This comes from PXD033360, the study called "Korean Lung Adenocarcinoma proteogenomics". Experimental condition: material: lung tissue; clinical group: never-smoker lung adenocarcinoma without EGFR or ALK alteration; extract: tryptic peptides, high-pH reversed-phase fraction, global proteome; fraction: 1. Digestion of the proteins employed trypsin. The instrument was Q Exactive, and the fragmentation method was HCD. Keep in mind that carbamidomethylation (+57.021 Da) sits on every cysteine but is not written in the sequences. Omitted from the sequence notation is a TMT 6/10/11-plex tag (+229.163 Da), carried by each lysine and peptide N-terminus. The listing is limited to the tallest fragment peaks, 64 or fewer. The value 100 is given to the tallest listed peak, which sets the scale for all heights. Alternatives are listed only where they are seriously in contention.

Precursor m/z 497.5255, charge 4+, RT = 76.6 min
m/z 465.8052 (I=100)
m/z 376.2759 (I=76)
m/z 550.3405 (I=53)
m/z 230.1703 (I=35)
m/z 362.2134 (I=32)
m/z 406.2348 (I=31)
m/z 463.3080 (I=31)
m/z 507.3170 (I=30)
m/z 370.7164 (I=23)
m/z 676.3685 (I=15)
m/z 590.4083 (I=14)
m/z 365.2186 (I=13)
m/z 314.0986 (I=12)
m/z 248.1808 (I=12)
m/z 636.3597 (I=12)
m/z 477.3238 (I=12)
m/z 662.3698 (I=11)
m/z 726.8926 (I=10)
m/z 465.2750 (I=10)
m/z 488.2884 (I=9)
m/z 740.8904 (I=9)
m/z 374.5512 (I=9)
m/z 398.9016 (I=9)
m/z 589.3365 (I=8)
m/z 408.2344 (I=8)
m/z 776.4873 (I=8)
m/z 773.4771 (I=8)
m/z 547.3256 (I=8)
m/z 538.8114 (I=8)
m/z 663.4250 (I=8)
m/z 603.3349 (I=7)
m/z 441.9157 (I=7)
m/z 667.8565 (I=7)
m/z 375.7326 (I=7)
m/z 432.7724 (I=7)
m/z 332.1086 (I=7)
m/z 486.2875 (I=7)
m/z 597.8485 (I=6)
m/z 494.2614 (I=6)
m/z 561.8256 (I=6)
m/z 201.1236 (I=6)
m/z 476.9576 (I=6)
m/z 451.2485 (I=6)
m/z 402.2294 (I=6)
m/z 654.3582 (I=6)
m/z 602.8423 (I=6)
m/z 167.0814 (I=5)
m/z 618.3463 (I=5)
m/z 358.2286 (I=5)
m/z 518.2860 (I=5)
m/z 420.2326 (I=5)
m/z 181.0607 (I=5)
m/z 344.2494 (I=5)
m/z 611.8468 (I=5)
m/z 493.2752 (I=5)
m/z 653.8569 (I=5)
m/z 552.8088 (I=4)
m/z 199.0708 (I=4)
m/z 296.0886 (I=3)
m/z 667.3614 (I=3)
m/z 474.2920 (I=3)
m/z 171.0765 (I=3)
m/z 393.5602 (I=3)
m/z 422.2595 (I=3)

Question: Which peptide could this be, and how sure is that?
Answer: RQPRPQETEEMK
Match probability: 0.98
Next best: none

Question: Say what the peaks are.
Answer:
y1	376.28
whole tag	230.17
y2	507.32
b9^2	676.37
y3	636.36
b6-NH3^2	488.29
b10^2	740.89
b7^3	374.55
b8^3	408.23
b8-NH3^2	603.33
b9-NH3^2	667.86
b4-NH3^2	375.73
b5^2	432.77
b10^3	494.26
b9^3	451.25
b8-H2O^2	602.84
y3-H2O	618.35
b8^2	611.85
b7-NH3^2	552.81
b9-H2O^2	667.36

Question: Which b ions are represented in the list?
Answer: b5, b7, b8, b9 and b10.